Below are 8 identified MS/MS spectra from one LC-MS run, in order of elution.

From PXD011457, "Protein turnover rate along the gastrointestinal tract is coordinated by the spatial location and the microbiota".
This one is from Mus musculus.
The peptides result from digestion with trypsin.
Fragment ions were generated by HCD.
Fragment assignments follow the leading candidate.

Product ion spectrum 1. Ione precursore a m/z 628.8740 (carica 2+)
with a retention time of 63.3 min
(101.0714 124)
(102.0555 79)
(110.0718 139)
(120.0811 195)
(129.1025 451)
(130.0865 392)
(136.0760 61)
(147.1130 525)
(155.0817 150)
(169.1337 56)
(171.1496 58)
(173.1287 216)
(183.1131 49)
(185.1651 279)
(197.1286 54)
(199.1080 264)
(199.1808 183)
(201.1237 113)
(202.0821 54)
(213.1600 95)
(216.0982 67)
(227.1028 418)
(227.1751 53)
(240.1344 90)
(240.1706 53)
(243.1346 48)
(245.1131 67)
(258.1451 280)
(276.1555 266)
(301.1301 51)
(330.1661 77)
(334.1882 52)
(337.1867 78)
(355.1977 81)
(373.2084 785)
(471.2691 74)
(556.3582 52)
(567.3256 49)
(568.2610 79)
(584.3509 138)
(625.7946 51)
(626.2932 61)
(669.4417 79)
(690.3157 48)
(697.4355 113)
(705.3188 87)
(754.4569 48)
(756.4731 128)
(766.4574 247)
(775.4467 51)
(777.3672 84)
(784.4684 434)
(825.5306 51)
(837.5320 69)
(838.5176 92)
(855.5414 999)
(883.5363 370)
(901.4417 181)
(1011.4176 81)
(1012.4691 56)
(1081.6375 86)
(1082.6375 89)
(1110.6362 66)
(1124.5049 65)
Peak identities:
y1 +K	147.11
y2 +E	276.16
y3 +P	373.21
b4	471.27
b5 +L	584.35
b6 +L	697.44
b7 +S	784.47
b8 +V	883.54
y1-H2O	129.10
y1-NH3	130.09
y2-H2O	258.15
y3-H2O	355.20
b5-NH3	567.33
b7-H2O	766.46
a5	556.36
a6	669.44
a7	756.47
a8	855.54
imm(E)	102.06
Putative IDs:
- RLNSLLSVPEK picked at isotope +1 99%

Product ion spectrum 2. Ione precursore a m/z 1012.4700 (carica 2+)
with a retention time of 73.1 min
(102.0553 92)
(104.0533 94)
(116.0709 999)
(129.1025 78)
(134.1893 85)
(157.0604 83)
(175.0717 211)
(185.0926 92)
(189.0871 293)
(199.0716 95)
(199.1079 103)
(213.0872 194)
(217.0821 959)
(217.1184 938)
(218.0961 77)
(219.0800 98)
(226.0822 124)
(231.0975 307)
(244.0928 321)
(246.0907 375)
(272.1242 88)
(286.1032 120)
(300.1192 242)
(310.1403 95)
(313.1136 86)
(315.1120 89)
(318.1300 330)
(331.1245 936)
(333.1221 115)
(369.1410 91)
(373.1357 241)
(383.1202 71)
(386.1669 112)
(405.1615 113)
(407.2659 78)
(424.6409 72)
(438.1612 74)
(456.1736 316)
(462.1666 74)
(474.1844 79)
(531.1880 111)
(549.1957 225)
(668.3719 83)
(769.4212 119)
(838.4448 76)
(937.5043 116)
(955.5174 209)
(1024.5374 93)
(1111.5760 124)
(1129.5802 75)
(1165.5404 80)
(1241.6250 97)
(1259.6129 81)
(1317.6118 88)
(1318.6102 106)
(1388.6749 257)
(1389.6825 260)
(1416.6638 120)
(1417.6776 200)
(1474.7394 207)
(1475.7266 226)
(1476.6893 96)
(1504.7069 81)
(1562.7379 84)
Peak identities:
y1 +P	116.07
y2 +T	217.12
y11	1165.54
y14 +PVL	1474.74
b2 +SE	217.08
b3 +N	331.12
b4 +M	462.17
b5 +S	549.20
b12	1317.61
b13 +V	1416.66
y2-H2O	199.11
b2-H2O	199.07
b3-H2O	313.11
b5-H2O	531.19
a2	189.09
SS-H2O internal	157.06
SS internal	175.07
SP internal	185.09
ET-H2O internal	213.09
NM-CO internal	218.10
MS internal	219.08
EN-H2O internal	226.08
ET internal	231.10
EN internal	244.09
NM internal	246.09
SET-H2O internal	300.12
NMS-H2O internal	315.11
SET internal	318.13
NMS internal	333.12
SSET internal	405.16
PVLRDS internal	668.37
imm(E)	102.06
imm(M)	104.05
b12 13C	1318.61
b13 13C	1417.68
Putative IDs:
- SENMSPVLRDSTVSSSETP picked at isotope +1 99%

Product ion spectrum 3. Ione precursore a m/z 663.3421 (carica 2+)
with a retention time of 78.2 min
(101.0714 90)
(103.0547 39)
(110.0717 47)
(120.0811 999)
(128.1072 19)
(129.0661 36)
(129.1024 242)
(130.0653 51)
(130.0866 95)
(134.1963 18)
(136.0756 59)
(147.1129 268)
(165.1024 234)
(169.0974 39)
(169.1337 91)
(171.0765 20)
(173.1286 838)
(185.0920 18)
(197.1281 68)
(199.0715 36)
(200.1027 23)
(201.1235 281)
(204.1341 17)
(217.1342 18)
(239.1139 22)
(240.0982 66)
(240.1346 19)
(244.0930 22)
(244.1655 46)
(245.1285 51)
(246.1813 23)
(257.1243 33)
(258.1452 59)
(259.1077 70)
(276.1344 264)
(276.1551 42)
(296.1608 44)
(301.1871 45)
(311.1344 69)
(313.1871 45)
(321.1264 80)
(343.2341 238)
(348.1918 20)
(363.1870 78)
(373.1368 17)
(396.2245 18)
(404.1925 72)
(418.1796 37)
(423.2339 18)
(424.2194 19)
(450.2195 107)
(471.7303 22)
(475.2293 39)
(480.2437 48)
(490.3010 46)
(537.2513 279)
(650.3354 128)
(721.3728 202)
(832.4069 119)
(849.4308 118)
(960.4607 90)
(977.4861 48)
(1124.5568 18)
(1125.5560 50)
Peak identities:
y1 +K	147.11
y2 +E	276.16
y3 +S	363.19
y4 +S	450.22
y5 +S	537.25
y6 +I	650.34
y7 +A	721.37
y8 +Q	849.43
y9 +Q	977.49
y10 +F	1124.56
b2 +SI	201.12
b3 +F	348.19
y1-H2O	129.10
y1-NH3	130.09
y2-H2O	258.15
y8-NH3	832.41
y9-NH3	960.46
y9-H2O^2+	480.24
a2	173.13
QA internal	200.10
QQ internal	257.12
FQ internal	276.13
QAI internal	313.19
FQQ internal	404.19
FQQA internal	475.23
imm(Q)	101.07
imm(F)	120.08
y10 13C	1125.56
Putative IDs:
- SIFQQAISSSEK picked at isotope +1 99%

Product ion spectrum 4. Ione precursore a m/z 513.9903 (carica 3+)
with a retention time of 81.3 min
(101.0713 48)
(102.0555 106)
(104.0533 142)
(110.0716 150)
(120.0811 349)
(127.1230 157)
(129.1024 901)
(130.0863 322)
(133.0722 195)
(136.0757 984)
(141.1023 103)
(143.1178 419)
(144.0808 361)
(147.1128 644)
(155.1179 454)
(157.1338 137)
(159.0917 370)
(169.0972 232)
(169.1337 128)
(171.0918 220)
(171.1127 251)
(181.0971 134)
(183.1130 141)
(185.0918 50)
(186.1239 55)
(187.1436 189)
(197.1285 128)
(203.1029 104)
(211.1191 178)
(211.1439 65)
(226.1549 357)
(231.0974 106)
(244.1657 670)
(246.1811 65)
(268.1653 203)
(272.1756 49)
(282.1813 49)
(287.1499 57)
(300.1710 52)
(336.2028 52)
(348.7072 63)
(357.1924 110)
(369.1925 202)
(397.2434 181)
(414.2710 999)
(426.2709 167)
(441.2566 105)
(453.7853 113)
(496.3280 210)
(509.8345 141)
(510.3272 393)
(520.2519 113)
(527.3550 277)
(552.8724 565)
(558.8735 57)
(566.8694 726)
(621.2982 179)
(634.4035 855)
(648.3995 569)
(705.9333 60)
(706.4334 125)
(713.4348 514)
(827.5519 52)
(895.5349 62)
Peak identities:
y1 +K	147.11
y2 +P	244.17
b4	441.26
b7^2+ +PVR	397.24
b8^2+ +L	453.79
b9^2+ +L	510.33
b10^2+ +L	566.87
b11^2+ +Y	648.40
y1-H2O	129.10
y1-NH3	130.09
y2-H2O	226.15
b2-NH3	211.12
imm(Y)	136.08
Putative IDs:
- ARNVPVRLLLYPK picked at isotope +1 99%

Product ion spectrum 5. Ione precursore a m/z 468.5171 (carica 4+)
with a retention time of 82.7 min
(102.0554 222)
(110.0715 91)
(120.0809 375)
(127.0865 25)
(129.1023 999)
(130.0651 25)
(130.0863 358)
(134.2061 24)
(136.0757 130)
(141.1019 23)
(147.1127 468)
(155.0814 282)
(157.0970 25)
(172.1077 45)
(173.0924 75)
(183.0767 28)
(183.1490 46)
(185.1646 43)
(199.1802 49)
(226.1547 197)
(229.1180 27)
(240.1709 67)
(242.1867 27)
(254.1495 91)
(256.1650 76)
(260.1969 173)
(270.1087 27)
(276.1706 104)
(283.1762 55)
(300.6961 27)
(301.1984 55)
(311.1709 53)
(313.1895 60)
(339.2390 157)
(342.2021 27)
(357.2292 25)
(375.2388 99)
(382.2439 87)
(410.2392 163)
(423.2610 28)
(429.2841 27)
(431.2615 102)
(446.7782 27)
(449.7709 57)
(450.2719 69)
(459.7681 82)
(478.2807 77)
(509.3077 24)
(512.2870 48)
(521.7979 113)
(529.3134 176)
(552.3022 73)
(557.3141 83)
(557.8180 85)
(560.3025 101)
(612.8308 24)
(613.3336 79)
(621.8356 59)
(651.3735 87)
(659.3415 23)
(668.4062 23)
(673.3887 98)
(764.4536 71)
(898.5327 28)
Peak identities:
y1 +K	147.11
y2 +L	260.20
y4 +GN	431.26
y5 +E	560.30
y6 +I	673.39
y8 +PK	898.53
y8^2+	449.77
y9^2+ +G	478.28
y10^2+ +S	521.80
y11^2+ +A	557.31
y12^2+ +E	621.84
b2 +FK	276.17
b3 +V	375.24
b5 +PG	529.31
y1-H2O	129.10
y1-NH3	130.09
y2-H2O	242.19
y12-H2O^2+	612.83
b3-H2O	357.23
b5-NH3	512.29
PG-CO internal	127.09
PG internal	155.08
GV internal	157.10
PK internal	226.15
VE internal	229.12
VPG internal	254.15
GPK internal	283.18
PKI internal	339.24
KVPG internal	382.24
imm(E)	102.06
imm(F)	120.08
y8^2+ 13C	450.27
y11^2+ 13C	557.82
y12-H2O^2+ 13C	613.33
Putative IDs:
- FKVPGVEASGPKIEGNLK picked at isotope +1 99%

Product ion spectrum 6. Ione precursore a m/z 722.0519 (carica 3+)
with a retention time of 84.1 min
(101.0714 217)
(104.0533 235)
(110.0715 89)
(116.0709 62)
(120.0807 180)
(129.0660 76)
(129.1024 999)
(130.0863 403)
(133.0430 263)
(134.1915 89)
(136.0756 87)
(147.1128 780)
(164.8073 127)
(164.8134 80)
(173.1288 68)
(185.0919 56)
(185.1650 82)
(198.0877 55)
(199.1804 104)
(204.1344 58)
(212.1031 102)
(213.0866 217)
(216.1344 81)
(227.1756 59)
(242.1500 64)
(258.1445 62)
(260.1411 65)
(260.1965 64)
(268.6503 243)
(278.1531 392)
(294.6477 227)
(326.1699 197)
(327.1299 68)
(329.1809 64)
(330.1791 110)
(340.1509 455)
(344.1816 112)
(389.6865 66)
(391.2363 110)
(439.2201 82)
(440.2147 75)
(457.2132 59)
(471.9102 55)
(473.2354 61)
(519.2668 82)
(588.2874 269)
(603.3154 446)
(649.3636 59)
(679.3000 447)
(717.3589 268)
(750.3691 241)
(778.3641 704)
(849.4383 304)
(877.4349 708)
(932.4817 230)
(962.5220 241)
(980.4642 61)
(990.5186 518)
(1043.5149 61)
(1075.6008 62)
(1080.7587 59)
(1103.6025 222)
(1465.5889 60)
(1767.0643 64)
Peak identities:
y1 +K	147.11
y2 +M	278.15
y3 +I	391.24
y5 +PD	603.32
y6 +N	717.36
y8 +SK	932.48
b4	519.27
b5 +C(cam)	679.30
b5^2+	340.15
b6 +V	778.36
b6^2+	389.69
b7 +V	877.43
b7^2+	439.22
b8 +L	990.52
b9 +L	1103.60
y1-H2O	129.10
y1-NH3	130.09
y2-H2O	260.14
y9-NH3	1043.51
a6	750.37
a7	849.44
a8	962.52
a9	1075.60
PD-CO internal	185.09
LL-CO internal	199.18
NP internal	212.10
PD internal	213.09
SK internal	216.13
LL internal	227.18
LQ internal	242.15
PDI internal	326.17
NPD internal	327.13
LQS internal	329.18
SKN internal	330.18
NPDI internal	440.21
PDIM internal	457.21
imm(Q)	101.07
imm(M)	104.05
imm(C(cam))	133.04
imm(Y)	136.08
Putative IDs:
- RAYQC(cam)VVLLQSKNPDIMK picked at isotope +1 99%

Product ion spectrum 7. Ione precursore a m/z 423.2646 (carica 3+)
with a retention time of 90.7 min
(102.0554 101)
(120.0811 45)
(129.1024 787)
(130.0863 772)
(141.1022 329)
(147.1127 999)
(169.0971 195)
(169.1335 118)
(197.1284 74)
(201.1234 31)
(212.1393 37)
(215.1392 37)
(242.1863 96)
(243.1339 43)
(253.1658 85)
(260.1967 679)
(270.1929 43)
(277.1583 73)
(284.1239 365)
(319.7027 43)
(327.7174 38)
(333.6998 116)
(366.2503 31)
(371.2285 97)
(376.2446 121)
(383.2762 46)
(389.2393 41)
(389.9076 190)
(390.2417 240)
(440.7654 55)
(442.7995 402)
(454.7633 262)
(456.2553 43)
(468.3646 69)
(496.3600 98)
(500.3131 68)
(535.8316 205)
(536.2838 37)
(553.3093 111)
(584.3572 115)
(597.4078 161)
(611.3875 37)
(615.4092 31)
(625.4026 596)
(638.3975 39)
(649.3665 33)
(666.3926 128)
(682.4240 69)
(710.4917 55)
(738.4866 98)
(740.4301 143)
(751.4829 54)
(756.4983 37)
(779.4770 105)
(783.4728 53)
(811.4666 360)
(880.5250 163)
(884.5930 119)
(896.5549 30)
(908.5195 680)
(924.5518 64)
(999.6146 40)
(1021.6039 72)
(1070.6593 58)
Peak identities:
y1 +K	147.11
y2 +I	260.20
y3 +E	389.24
y5 +LI	615.41
y7 +LR	884.59
y7^2+	442.80
y8 +D	999.61
y8^2+	500.31
y9 +A	1070.66
y9^2+	535.83
y10^2+ +P	584.36
y10^3+	389.91
b2 +VP	197.13
y1-H2O	129.10
y1-NH3	130.09
y2-H2O	242.19
y3-H2O	371.23
a2	169.13
PAD internal	284.12
LRL internal	383.28
ADLR internal	456.26
LRLI internal	496.36
PADLR internal	553.31
PADLRL internal	666.39
imm(E)	102.06
y10^3+ 13C	390.24
Putative IDs:
- VPADLRLIEIK picked at isotope +1 99%

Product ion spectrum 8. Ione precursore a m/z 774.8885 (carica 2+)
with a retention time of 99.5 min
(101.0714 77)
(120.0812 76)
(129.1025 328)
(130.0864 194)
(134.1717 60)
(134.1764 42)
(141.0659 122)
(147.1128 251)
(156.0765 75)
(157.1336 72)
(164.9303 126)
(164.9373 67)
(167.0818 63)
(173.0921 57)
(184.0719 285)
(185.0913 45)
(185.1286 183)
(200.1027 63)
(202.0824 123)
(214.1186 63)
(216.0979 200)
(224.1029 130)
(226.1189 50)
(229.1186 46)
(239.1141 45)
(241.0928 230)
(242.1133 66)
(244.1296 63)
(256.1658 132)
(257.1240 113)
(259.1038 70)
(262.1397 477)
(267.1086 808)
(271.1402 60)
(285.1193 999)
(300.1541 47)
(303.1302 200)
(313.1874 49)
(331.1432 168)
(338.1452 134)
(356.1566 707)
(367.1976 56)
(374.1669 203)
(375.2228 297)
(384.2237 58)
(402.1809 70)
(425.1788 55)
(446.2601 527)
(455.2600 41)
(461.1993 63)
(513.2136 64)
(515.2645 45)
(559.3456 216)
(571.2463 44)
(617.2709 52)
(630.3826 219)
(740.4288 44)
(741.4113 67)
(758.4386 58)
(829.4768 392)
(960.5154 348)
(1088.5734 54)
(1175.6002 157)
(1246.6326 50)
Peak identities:
y1 +K	147.11
y2 +D	262.14
y3 +L	375.22
y4 +A	446.26
y5 +L	559.35
y6 +A	630.38
y7 +Q	758.44
y8 +A	829.48
y9 +M	960.52
y10 +Q	1088.57
y11 +S	1175.60
y12 +A	1246.63
b2 +(carb)-GT	202.08
b3 +T	303.13
b4 +A	374.17
b5 +S	461.20
y1-H2O	129.10
y1-NH3	130.09
y2-H2O	244.13
y7-H2O	740.43
y7-NH3	741.41
b2-H2O	184.07
b3-H2O	285.12
b4-H2O	356.16
b6-H2O	571.25
AL-CO internal	157.13
TA internal	173.09
AL internal	185.13
AQ internal	200.10
SQ internal	216.10
LD internal	229.12
ALA internal	256.17
AQA internal	271.14
ALD internal	300.15
QAL internal	313.19
QMA internal	331.14
AQAL internal	384.22
MAQA internal	402.18
imm(Q)	101.07
Putative IDs:
- (carb)-GTTASQMAQALALDK 90%